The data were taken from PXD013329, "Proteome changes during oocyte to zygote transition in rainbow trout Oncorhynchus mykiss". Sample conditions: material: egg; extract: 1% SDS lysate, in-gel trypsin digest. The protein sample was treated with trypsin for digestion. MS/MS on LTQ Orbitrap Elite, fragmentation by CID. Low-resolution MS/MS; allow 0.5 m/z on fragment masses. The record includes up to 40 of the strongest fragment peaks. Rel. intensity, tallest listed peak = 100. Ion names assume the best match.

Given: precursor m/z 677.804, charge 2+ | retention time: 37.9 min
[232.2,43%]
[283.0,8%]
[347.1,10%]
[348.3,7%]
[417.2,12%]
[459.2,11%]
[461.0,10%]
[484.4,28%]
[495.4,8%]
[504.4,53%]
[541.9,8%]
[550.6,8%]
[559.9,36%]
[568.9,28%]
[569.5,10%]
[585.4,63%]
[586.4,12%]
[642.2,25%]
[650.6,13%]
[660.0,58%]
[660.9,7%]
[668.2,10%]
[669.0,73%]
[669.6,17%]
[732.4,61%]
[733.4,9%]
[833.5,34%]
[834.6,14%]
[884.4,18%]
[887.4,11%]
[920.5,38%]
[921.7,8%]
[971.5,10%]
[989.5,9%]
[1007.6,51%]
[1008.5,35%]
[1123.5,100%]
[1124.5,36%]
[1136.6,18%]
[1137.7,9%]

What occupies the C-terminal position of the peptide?
That is arginine (R).

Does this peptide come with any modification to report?
No modification to report.

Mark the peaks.
1123.5 b10, 669.0 prec-18^2, 585.4 y5, 732.4 y6, 504.4 y9^2, 1007.6 y9, 232.2 y2, 920.5 y8, 1124.5 b10 isotope, 833.5 y7, 568.9 y10^2, 484.4 y4, 1136.6 y10, 834.6 y7 isotope, 417.2 b4-18, 586.4 y5 isotope, 347.1 y3, 461.0 y8^2, 1137.7 y10 isotope, 989.5 y9-18, 733.4 y6 isotope, 495.4 y9-18^2

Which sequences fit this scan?
AFESSTFTHDGR (very high)

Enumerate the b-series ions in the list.
b10.

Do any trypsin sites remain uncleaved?
No missed cleavages.

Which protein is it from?
Peptidase A1 domain-containing protein (LOC118938828, A0A8C7PGZ0), residues 127 to 138.